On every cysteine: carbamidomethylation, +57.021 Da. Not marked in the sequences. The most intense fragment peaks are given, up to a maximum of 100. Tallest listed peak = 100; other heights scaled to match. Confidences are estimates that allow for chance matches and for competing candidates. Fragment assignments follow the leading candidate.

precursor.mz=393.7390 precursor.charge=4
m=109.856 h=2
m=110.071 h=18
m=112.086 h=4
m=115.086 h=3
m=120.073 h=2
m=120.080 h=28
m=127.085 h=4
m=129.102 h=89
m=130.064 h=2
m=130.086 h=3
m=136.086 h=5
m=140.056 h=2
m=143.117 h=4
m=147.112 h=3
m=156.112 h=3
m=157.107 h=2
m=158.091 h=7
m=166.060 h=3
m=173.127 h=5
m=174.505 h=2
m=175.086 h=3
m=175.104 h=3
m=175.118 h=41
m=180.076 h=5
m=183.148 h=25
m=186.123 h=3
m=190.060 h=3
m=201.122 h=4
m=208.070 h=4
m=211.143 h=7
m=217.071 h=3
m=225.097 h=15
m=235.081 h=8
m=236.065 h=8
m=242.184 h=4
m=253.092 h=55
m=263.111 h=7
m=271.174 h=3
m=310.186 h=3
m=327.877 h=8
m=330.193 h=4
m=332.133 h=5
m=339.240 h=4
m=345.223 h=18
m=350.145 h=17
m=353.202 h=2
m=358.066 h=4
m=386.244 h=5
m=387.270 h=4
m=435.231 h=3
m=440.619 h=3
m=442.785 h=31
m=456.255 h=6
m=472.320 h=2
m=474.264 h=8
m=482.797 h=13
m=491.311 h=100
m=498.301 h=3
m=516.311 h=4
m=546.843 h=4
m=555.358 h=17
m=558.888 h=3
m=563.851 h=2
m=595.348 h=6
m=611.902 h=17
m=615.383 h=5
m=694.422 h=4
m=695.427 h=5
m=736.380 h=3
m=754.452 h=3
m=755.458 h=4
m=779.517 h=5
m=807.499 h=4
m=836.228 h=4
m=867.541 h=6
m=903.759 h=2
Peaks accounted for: 175.118 = y1, 387.270 = y3, 516.311 = y4, 615.383 = y5, 386.244 = y6^2+, 442.785 = y7^2+, 491.311 = y8^2+, 327.877 = y8^3+, 555.358 = y9^2+, 611.902 = y10^2+, 440.619 = y11^3+, 253.092 = b2, 350.145 = b3, 157.107 = y1-H2O, 158.091 = y1-NH3, 271.174 = y2-NH3, 498.301 = y4-H2O, 754.452 = y6-NH3, 867.541 = y7-NH3, 482.797 = y8-NH3^2+, 546.843 = y9-NH3^2+, 235.081 = b2-H2O, 332.133 = b3-H2O, 225.097 = a2, 183.148 = internal-PL-CO, 211.143 = internal-PL, 242.184 = internal-LK, 339.240 = internal-PLK, 694.422 = internal-PLRVEV, 110.071 = immonium H, 112.086 = immonium R-NH3
Peptide candidates: {"DHPLKPLRVEVLR": "confident, 99%"}
Modifications: none | Calculated mass: 1570.9307 Da | Precursor error: -2.4 ppm | Matched intensity: 60% | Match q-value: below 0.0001 | Protein match: Zinc metalloprotease (ecfE, A0A0K2GA62) | Protein positions: 278-290 | Precursor neutral mass: 1570.927 Da | Stretches of unproven order: D1-H2, V11-L12

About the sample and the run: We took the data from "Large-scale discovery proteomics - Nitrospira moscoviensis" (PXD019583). Organism of origin: Nitrospira moscoviensis. Recorded for this sample: run type: fraction series; strain: M-1; genome: NZ_CP011801.1; material: cells; medium: NOB mineral salts medium with nitrite; setting: membrane bioreactor, steady state; extract: soluble protein fraction, high pH reversed-phase fractionated; fraction: high pH fraction 6. The sample was digested using trypsin. The mass spectrometer was Q Exactive.